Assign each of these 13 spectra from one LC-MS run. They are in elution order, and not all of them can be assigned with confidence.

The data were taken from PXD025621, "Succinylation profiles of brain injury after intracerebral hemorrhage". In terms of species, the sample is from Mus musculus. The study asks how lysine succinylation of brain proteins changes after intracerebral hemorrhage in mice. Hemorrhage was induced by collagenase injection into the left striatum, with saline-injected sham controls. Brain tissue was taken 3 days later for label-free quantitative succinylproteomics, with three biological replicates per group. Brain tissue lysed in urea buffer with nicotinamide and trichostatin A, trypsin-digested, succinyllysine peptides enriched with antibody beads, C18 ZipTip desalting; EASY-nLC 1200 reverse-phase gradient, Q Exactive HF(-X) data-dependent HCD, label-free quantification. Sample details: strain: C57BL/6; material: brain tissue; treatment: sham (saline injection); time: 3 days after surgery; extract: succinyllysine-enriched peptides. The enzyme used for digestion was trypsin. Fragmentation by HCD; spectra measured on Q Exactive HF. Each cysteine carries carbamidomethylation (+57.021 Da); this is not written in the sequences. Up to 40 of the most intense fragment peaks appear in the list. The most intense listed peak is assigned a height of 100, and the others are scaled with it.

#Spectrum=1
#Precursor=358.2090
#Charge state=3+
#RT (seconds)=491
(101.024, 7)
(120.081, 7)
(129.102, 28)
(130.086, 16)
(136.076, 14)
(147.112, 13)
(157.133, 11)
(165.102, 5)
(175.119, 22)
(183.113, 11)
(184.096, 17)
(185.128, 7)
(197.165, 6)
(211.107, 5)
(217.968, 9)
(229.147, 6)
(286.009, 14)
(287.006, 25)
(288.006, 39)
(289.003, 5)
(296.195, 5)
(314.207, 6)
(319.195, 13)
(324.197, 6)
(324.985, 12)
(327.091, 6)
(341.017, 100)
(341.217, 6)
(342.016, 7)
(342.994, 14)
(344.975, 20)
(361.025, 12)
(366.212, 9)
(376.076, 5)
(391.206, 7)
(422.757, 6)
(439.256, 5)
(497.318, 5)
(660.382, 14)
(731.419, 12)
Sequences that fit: {"K(succ)LAYRPPK": "99%"}
Calculated mass: 1071.6077 Da | Bonds covered: 6 of 7 | Source protein: Cytochrome c1, heme protein, mitochondrial (Cyc1, Q9D0M3) | Protein positions: 318-325 | Protein's organism: Mus musculus | Precursor neutral mass: 1071.605 Da
Peak assignments: y1-H2O+ at 129.102, y1-NH3+ at 130.086, imm(Y) at 136.076, y1+ at 147.112, a2+ at 314.207, y3+ at 341.217, y6++ at 366.212, y7++ at 422.757, y4+ at 497.318, y5+ at 660.382, y6+ at 731.419

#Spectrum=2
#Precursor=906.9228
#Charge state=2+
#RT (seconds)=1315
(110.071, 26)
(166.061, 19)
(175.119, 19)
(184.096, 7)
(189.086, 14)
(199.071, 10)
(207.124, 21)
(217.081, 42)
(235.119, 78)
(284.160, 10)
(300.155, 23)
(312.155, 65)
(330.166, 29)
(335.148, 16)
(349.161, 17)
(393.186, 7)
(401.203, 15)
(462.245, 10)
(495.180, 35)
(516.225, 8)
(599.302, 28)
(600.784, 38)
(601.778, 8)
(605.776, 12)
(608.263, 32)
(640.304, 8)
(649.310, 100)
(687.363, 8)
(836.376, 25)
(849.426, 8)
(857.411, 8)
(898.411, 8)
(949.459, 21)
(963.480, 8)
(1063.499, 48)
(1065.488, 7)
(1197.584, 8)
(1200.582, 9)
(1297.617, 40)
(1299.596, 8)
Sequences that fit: {"DTIADPHNLK(succ)ICCR": "99%"}
Calculated mass: 1811.8295 Da | Bonds covered: 12 of 13 | Source protein: Oxaloacetate tautomerase Fahd2a, mitochondrial (Fahd2a, Q3TC72) | Protein positions: 224-237 | Protein's organism: Mus musculus | Precursor neutral mass: 1811.831 Da
Peak assignments: imm(H) at 110.071, y1+ at 175.119, a2+ at 189.086, b2-H2O+ at 199.071, int PH-CO at 207.124, b2+ at 217.081, int PH at 235.119, int IAD at 300.155, b3-H2O+ at 312.155, b3+ at 330.166, y2+ at 335.148, int PHN at 349.161, b4+ at 401.203, int PHNL at 462.245, y3+ at 495.180, b5+ at 516.225, y8++ at 600.784, y4+ at 608.263, y9++ at 649.310, y5+ at 836.376, parent-NH3++ at 898.411, y6+ at 949.459, y7+ at 1063.499, y9+ at 1297.617

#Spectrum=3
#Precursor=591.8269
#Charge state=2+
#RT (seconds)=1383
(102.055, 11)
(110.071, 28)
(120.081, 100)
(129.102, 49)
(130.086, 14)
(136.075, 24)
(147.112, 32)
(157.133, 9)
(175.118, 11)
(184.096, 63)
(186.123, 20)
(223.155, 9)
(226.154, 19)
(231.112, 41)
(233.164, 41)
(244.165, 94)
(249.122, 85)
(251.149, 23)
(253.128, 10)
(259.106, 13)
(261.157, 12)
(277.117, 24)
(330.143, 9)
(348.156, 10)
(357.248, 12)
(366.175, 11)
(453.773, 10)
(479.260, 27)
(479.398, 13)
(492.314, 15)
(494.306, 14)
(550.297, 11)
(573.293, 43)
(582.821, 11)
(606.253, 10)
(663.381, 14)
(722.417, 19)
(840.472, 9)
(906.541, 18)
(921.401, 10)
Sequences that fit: {"EFALK(succ)HLPK": "99%"}
Calculated mass: 1181.6445 Da | Bonds covered: 7 of 8 | Precursor neutral mass: 1181.639 Da
Peak assignments: a1+ at 102.055, imm(H) at 110.071, imm(F) at 120.081, y1-H2O+ at 129.102, y1-NH3+ at 130.086, y1+ at 147.112, int HL-CO at 223.155, y2-H2O+ at 226.154, y2+ at 244.165, a2+ at 249.122, int HL at 251.149, b2-H2O+ at 259.106, b2+ at 277.117, b3-H2O+ at 330.143, b3+ at 348.156, y3+ at 357.248, int K(succ)H at 366.175, y7++ at 453.773, int LK(succ)H at 479.260, y4+ at 494.306, int ALK(succ)H at 550.297, parent-H2O++ at 582.821, y5+ at 722.417, y7+ at 906.541

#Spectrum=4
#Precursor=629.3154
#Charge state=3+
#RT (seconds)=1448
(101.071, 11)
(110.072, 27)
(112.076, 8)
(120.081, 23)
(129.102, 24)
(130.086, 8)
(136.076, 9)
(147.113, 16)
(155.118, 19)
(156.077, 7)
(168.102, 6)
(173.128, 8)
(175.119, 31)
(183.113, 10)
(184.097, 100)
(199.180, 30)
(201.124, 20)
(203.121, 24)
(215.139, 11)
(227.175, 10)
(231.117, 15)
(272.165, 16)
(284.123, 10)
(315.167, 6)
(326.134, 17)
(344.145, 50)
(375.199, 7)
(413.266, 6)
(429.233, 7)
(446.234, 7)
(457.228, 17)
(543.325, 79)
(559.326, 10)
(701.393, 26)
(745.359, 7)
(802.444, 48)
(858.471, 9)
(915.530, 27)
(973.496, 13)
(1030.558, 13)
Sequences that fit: {"VMLGETNPADSK(succ)PGTIR": "90%"}
Calculated mass: 1884.9251 Da | Bonds covered: 6 of 16 | Precursor neutral mass: 1884.924 Da
Peak assignments: y1+ at 175.119, a2+ at 203.121, b2+ at 231.117, y5++ at 272.165, int PAD at 284.123, y5+ at 543.325, b7+ at 745.359, y7+ at 858.471, y8+ at 973.496

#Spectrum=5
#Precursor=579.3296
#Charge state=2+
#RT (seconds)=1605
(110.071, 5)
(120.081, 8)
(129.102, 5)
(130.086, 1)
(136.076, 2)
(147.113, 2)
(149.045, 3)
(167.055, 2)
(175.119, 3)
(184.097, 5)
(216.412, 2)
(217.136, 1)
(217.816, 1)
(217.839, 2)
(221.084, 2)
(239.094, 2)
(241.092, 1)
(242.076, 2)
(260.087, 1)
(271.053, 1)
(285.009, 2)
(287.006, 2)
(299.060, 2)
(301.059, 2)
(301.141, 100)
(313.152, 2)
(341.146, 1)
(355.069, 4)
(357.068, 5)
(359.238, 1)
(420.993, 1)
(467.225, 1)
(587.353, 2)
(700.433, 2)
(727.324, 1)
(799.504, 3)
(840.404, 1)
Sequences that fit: {"GDSVVLK(succ)IAR": "90%"}
Calculated mass: 1156.6452 Da | Bonds covered: 6 of 9 | Source protein: Immunoglobulin superfamily member 8 (Igsf8, Q8R366) | Protein positions: 105-114 | Protein's organism: Mus musculus | Precursor neutral mass: 1156.645 Da
Peak assignments: y1+ at 175.119, b3-H2O+ at 242.076, b3+ at 260.087, b4-H2O+ at 341.146, y3+ at 359.238, y4+ at 587.353, y5+ at 700.433, y6+ at 799.504

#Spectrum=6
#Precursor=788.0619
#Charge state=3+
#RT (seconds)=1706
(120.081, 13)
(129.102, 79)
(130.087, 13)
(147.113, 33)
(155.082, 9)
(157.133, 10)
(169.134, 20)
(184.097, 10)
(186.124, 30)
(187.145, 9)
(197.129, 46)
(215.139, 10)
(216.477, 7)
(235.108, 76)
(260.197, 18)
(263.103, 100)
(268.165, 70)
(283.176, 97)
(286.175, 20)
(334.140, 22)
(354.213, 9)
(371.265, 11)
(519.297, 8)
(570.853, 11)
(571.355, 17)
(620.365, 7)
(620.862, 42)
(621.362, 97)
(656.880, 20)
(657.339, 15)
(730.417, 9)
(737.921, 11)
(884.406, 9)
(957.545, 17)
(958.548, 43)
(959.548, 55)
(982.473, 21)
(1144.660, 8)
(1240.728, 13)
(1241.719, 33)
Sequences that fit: {"LTAIPVSAFCDSKSK(succ)PHFEK": "45%", "LTAIPVSAFCDSK(succ)SKPHFEK": "45%"}
Too few site-determining ions to place the modification firmly.
Source protein: Kynurenine--oxoglutarate transaminase 3 (Kyat3, Q71RI9) | Protein positions: 408-427 | Protein's organism: Mus musculus | Precursor neutral mass: 2361.164 Da
Peak assignments for the leading candidate: imm(F) at 120.081, y1-H2O+ at 129.102, y1-NH3+ at 130.087, y1+ at 147.113, a2+ at 187.145, b2-H2O+ at 197.129, b2+ at 215.139, b3-H2O+ at 268.165, b3+ at 286.175, y5+ at 657.339, y14++ at 884.406, y16++ at 982.473

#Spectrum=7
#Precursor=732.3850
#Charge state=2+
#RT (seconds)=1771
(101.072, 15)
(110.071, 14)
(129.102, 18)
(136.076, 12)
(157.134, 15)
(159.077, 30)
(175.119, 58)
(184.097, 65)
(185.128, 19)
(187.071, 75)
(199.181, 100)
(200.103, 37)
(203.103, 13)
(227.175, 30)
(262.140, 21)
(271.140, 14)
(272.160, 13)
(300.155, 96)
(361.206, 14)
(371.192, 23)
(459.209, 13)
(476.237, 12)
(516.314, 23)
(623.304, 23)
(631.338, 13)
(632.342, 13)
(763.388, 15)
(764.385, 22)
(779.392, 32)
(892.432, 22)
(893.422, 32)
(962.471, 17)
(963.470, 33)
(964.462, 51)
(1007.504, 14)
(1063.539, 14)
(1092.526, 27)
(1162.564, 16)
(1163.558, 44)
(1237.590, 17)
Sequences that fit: {"IITEK(succ)GVFDVDK": "99%"}
Calculated mass: 1462.7555 Da | Bonds covered: 7 of 11 | Source protein: Succinyl-CoA:3-ketoacid coenzyme A transferase 1, mitochondrial (Oxct1, Q9D0K2) | Protein positions: 469-480 | Protein's organism: Mus musculus | Precursor neutral mass: 1462.755 Da
Peak assignments: y1-H2O+ at 129.102, a2+ at 199.181, b2+ at 227.175, y2+ at 262.140, y3+ at 361.206, y4-NH3+ at 459.209, y4+ at 476.237, y5+ at 623.304, y7+ at 779.392, y8+ at 1007.504, y10+ at 1237.590

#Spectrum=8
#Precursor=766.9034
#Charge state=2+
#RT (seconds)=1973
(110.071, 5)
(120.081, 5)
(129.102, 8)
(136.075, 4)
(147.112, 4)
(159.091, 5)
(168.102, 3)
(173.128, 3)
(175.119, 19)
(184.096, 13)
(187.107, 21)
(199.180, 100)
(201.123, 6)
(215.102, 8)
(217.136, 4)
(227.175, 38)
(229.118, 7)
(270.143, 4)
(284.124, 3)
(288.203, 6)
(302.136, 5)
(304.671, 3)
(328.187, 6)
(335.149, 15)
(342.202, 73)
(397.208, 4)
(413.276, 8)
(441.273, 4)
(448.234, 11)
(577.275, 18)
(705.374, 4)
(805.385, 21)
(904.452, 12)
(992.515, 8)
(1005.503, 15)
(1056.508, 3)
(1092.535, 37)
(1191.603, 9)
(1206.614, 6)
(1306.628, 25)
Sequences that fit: {"IIDVSTVK(succ)ELCR": "99%"}
Calculated mass: 1531.7916 Da | Bonds covered: 10 of 11 | Source protein: Oligoribonuclease, mitochondrial (Rexo2, Q9D8S4) | Protein positions: 166-177 | Protein's organism: Mus musculus | Precursor neutral mass: 1531.792 Da
Peak assignments: int TV-CO at 173.128, y1+ at 175.119, int VS at 187.107, a2+ at 199.180, int TV at 201.123, int DV at 215.102, b2+ at 227.175, int ID at 229.118, int DVS-H2O at 284.124, int DVS at 302.136, int VK(succ) at 328.187, y2+ at 335.149, b3+ at 342.202, a4+ at 413.276, b4+ at 441.273, y3+ at 448.234, y4+ at 577.275, y5+ at 805.385, y6+ at 904.452, y7+ at 1005.503, y8+ at 1092.535, y9+ at 1191.603, y10+ at 1306.628

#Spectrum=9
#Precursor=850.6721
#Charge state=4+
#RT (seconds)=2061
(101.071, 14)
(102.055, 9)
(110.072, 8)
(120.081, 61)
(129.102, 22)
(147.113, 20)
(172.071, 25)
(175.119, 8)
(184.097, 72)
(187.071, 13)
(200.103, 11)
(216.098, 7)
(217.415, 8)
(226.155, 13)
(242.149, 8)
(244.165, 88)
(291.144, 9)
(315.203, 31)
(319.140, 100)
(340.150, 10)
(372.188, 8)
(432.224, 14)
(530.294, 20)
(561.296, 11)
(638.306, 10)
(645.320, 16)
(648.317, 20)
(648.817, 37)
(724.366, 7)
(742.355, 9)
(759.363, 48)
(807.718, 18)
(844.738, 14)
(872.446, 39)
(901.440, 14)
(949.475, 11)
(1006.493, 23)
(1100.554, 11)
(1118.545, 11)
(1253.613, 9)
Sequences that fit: {"NGFIQSLKDDPSQSANVLGEAQK(succ)LNDSQAPK": "90%"}
Calculated mass: 3398.6590 Da | Bonds covered: 13 of 30 | Source protein: Immunoglobulin G-binding protein A (spa, P38507) | Protein positions: 62-92 | Protein's organism: Staphylococcus aureus | Precursor neutral mass: 3398.659 Da
Peak assignments: imm(Q) at 101.071, imm(E) at 102.055, imm(F) at 120.081, y1-H2O+ at 129.102, y1+ at 147.113, b2+ at 172.071, int GE at 187.071, int AQ at 200.103, int QS at 216.098, y2-H2O+ at 226.155, int IQ at 242.149, y2+ at 244.165, a3+ at 291.144, y3+ at 315.203, b3+ at 319.140, int SANV at 372.188, b4+ at 432.224, y5+ at 530.294, y6+ at 645.320, y7+ at 759.363, y8+ at 872.446, b17++ at 901.440, b18-NH3++ at 949.475, y9+ at 1100.554, b10+ at 1118.545

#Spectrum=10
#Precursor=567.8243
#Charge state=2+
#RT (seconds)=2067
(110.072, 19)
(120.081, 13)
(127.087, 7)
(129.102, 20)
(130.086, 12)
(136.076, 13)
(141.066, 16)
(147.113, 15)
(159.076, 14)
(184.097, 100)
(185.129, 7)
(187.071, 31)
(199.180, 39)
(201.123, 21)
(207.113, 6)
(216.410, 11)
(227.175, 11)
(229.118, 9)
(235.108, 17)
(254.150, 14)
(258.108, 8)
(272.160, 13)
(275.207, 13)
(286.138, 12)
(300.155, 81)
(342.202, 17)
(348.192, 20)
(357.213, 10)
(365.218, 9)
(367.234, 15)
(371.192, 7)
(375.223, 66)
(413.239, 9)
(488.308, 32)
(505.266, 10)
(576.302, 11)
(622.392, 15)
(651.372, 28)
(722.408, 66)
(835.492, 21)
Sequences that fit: {"ADLIAYLK(succ)K": "99%"}
Calculated mass: 1133.6332 Da | Bonds covered: 7 of 8 | Source protein: Cytochrome c, somatic (Cycs, P62897) | Protein positions: 93-101 | Protein's organism: Mus musculus | Precursor neutral mass: 1133.634 Da
Peak assignments: y1-H2O+ at 129.102, y1-NH3+ at 130.086, imm(Y) at 136.076, y1+ at 147.113, a2+ at 159.076, int IA at 185.129, b2+ at 187.071, int LI-CO at 199.180, int DL-CO at 201.123, int AY-CO at 207.113, int LI at 227.175, int DL at 229.118, int AY at 235.108, a3+ at 272.160, b3+ at 300.155, int LK(succ) at 342.202, int IAY at 348.192, y2-H2O+ at 357.213, y2+ at 375.223, b4+ at 413.239, y3+ at 488.308, int YLK(succ) at 505.266, int AYLK(succ) at 576.302, y4+ at 651.372, y5+ at 722.408, y6+ at 835.492

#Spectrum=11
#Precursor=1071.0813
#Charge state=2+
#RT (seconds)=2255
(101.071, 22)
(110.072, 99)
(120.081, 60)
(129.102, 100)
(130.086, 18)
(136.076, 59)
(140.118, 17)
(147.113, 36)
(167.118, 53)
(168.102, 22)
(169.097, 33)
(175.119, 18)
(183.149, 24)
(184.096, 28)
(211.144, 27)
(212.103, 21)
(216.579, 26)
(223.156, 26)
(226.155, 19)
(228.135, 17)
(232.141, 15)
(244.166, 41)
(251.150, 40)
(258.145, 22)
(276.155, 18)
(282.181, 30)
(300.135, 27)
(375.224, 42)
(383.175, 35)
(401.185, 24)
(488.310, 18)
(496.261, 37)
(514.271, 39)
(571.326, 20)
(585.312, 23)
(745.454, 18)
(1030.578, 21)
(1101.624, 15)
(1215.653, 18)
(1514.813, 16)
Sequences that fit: {"IPAMTIAK(succ)NAGVEGSLIVEK": "99%"}
Calculated mass: 2140.1450 Da | Bonds covered: 12 of 19 | Source protein: 60 kDa heat shock protein, mitochondrial (Hspd1, P63038) | Protein positions: 474-493 | Protein's organism: Mus musculus | Precursor neutral mass: 2140.148 Da
Peak assignments: y1-H2O+ at 129.102, y1-NH3+ at 130.086, y1+ at 147.113, a2+ at 183.149, b2+ at 211.144, int AGV at 228.135, y2-H2O+ at 258.145, y2+ at 276.155, b3+ at 282.181, y3+ at 375.224, int PAMT at 401.185, y4+ at 488.310, b5-H2O+ at 496.261, b5+ at 514.271, y7+ at 745.454, y10+ at 1030.578, y11+ at 1101.624, y12+ at 1215.653, y14+ at 1514.813

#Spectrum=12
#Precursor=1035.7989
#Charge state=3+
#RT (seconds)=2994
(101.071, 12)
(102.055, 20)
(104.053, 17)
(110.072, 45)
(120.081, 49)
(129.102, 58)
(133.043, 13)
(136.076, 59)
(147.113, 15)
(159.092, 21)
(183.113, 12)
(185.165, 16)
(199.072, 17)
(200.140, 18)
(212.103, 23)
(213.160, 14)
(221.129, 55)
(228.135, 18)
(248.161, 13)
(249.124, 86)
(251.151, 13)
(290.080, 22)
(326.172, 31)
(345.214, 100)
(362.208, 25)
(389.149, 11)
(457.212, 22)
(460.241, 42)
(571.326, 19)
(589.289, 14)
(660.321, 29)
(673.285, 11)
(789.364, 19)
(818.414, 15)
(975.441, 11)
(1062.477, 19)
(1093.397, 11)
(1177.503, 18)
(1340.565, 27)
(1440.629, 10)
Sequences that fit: {"TFLPK(succ)MSEMCEVLVYDSWEAEDPTK": "99%"}
Calculated mass: 3104.3705 Da | Bonds covered: 14 of 24 | Source protein: NADH dehydrogenase [ubiquinone] 1 alpha subcomplex subunit 10, mitochondrial (Ndufa10, Q99LC3) | Protein positions: 244-268 | Protein's organism: Mus musculus | Precursor neutral mass: 3104.375 Da
Peak assignments: imm(E) at 102.055, imm(M) at 104.053, imm(F) at 120.081, y1-H2O+ at 129.102, imm(C(cam)) at 133.043, imm(Y) at 136.076, y1+ at 147.113, imm(W) at 159.092, int VL-CO at 185.165, int VL at 213.160, a2+ at 221.129, y2+ at 248.161, b2+ at 249.124, int CE at 290.080, int PK(succ) at 326.172, y3+ at 345.214, b3+ at 362.208, int CEV at 389.149, int PK(succ)M at 457.212, y4+ at 460.241, y5+ at 589.289, y6+ at 660.321, int PK(succ)MSE at 673.285, y7+ at 789.364, b6+ at 818.414, y8+ at 975.441, y9+ at 1062.477, y10+ at 1177.503, y11+ at 1340.565

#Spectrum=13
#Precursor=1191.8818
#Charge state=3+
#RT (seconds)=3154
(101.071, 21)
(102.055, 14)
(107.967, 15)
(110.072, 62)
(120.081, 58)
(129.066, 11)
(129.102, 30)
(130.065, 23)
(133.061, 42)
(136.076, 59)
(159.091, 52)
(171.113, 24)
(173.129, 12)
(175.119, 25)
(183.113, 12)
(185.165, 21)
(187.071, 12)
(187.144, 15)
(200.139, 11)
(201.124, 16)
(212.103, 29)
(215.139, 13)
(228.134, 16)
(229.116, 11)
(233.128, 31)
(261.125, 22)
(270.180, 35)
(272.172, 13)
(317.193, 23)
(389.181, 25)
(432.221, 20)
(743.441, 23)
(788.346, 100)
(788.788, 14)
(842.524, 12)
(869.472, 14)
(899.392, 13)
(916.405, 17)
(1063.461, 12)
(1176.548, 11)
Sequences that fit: {"AVVVSGAGK(succ)MFTSGIDLMDMASELM(ox)QPSGDDAAR": "85%"}
Calculated mass: 3572.6143 Da | Bonds covered: 10 of 33 | Source protein: Delta(3,5)-Delta(2,4)-dienoyl-CoA isomerase, mitochondrial (Ech1, O35459) | Protein positions: 103-136 | Protein's organism: Mus musculus | Precursor neutral mass: 3572.624 Da
Peak assignments: imm(Q) at 101.071, imm(E) at 102.055, imm(F) at 120.081, b2+ at 171.113, y1+ at 175.119, b3+ at 270.180, y3+ at 317.193, y4+ at 432.221, y8+ at 788.346, b9+ at 869.472, y9-NH3+ at 899.392, y9+ at 916.405, y10+ at 1063.461, y11+ at 1176.548